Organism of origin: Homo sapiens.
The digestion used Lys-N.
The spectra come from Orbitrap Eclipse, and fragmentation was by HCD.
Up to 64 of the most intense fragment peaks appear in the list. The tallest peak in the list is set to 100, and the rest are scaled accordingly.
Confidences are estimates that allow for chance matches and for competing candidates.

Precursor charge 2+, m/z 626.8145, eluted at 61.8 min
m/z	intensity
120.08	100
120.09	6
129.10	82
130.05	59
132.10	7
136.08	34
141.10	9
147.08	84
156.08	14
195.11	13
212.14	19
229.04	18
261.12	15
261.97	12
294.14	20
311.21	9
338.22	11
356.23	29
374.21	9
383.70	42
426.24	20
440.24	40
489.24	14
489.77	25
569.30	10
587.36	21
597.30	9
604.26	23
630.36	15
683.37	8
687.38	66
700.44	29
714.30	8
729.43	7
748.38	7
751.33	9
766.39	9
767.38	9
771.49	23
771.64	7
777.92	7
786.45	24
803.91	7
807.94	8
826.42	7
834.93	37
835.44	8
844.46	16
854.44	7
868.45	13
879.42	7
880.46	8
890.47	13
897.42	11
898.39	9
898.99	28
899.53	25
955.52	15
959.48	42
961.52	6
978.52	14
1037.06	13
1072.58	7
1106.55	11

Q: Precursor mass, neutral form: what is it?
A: 1251.614 Da, where the mass equals 2 times (m/z − 1.00728).

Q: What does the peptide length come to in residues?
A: Residue count: 10.

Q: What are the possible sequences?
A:
- KVQPYLDDFQ, probability 99%

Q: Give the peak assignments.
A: imm(F) at 120.08, y1 at 147.08, y1-NH3 at 130.05, b8 at 959.48, imm(Y) at 136.08, b3 at 356.23, int PYLDD at 604.26, y2 at 294.14, b7 at 844.46, int PYLD at 489.24, b3-H2O at 338.22, b9 at 1106.55, int PYL at 374.21, int PYLDDF at 751.33, b6 at 729.43

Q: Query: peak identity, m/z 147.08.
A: The identity of the m/z 147.08 peak is y1: the last residue (Q), charge 1+.

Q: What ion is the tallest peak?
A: m/z 120.08 is labelled imm(F), which refers to the immonium ion of phenylalanine.

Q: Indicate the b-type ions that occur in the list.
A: b3, b6, b7, b8 and b9.

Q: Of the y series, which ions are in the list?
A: y1 and y2.